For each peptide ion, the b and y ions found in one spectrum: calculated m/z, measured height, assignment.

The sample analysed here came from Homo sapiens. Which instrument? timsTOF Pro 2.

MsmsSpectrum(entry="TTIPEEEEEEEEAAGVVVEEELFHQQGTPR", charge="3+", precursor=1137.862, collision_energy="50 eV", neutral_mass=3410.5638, ms2=[(316.187,54.8,"b3"),(373.219,59.3,"y3"),(413.239,54.8,"b4"),(542.282,98.5,"b5"),(558.299,53.3,"y5"),(606.810,95.6,"y10^2"),(671.325,37.8,"b6"),(671.331,62.2,"y11^2"),(823.417,24.4,"y7"),(834.921,64.5,"y14^2"),(948.484,55.6,"y17^2"),(970.485,48.1,"y8"),(984.003,75.5,"y18^2"),(1083.569,45.2,"y9"),(1113.045,45.9,"y20^2"),(1177.567,64.5,"y21^2"),(1187.495,55.6,"b10"),(1306.609,46.7,"y23^2"),(1341.655,25.2,"y11"),(1470.697,6.7,"y12"),(1500.173,100.0,"y26^2"),(1548.699,83.7,"y27^2")])

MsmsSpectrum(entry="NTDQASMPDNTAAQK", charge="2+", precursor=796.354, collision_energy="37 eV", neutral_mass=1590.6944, ms2=[(417.246,40.0,"y4"),(459.183,23.3,"b4"),(518.293,48.4,"y5"),(530.221,60.4,"b5"),(617.253,40.9,"b6"),(632.336,27.9,"y6"),(748.293,30.7,"b7"),(844.416,100.0,"y8"),(960.373,15.8,"b9"),(975.456,23.7,"y9"),(1062.488,43.7,"y10"),(1133.526,29.3,"y11"),(1317.538,19.5,"b13")])

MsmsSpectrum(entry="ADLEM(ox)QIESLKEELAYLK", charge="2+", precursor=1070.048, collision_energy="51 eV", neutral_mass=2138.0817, ms2=[(423.260,69.9,"y3"),(429.198,93.8,"b4"),(494.297,54.0,"y4"),(576.233,65.5,"b5"),(704.292,45.1,"b6"),(817.376,100.0,"b7"),(1322.720,68.2,"y11")])

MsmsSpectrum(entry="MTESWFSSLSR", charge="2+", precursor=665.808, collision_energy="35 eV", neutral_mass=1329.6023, ms2=[(362.138,38.5,"b3"),(375.235,43.4,"y3"),(449.170,52.4,"b4"),(462.267,58.1,"y4"),(549.299,90.9,"y5"),(635.249,58.7,"b5"),(696.367,100.0,"y6"),(869.350,38.5,"b7"),(882.447,95.8,"y7"),(969.479,69.9,"y8"),(1098.521,70.6,"y9"),(1199.569,37.1,"y10")])

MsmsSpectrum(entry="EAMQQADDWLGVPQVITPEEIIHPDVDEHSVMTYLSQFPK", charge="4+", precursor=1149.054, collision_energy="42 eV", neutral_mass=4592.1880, ms2=[(460.186,68.8,"b4"),(659.282,100.0,"b6"),(774.309,66.4,"b7"),(889.336,48.4,"b8"),(1065.502,71.3,"y18^2"),(1075.415,90.2,"b9"),(1114.560,20.5,"y9"),(1178.586,22.1,"y20^2"),(1188.499,41.0,"b10"),(1245.521,50.0,"b11"),(1307.628,77.1,"y22^2"),(1344.589,62.3,"b12"),(1356.155,35.3,"y23^2"),(1406.679,62.3,"y24^2"),(1441.642,48.4,"b13"),(1625.310,18.8,"y28^2")])

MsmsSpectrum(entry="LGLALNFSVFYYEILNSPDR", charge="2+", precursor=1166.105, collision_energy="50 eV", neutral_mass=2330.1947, ms2=[(355.234,45.9,"b4"),(387.199,51.9,"y3"),(468.318,82.7,"b5"),(474.231,77.4,"y4"),(588.274,100.0,"y5"),(701.358,62.4,"y6"),(729.429,33.1,"b7"),(814.442,75.9,"y7"),(816.461,30.8,"b8"),(915.530,24.8,"b9"),(943.484,45.9,"y8"),(1062.598,36.1,"b10"),(1106.548,31.6,"y9"),(1225.662,42.8,"b11"),(1269.611,27.1,"y10"),(1515.748,6.8,"y12"),(1517.767,29.3,"b13"),(1602.780,35.3,"y13")])

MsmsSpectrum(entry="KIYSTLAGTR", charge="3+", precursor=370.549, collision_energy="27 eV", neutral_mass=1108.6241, ms2=[(242.186,22.2,"b2"),(276.167,19.3,"y2"),(333.188,31.5,"y3"),(404.225,100.0,"y4"),(405.250,12.8,"b3"),(492.282,21.0,"b4"),(517.309,25.5,"y5"),(593.329,24.3,"b5"),(618.357,7.0,"y6"),(705.389,12.1,"y7"),(706.413,14.4,"b6")])

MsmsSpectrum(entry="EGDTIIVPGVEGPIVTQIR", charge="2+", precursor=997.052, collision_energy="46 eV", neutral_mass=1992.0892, ms2=[(302.098,31.3,"b3"),(403.146,49.0,"b4"),(516.230,100.0,"b5"),(517.309,25.9,"y4"),(616.378,34.6,"y5"),(629.314,87.3,"b6"),(728.383,33.7,"b7"),(825.435,32.9,"b8"),(826.515,24.3,"y7"),(883.536,26.3,"y8"),(981.525,40.7,"b10"),(1012.579,24.7,"y9"),(1168.668,9.1,"y11"),(1265.721,47.7,"y12"),(1364.790,37.5,"y13"),(1477.874,24.3,"y14"),(1577.842,18.5,"b16")])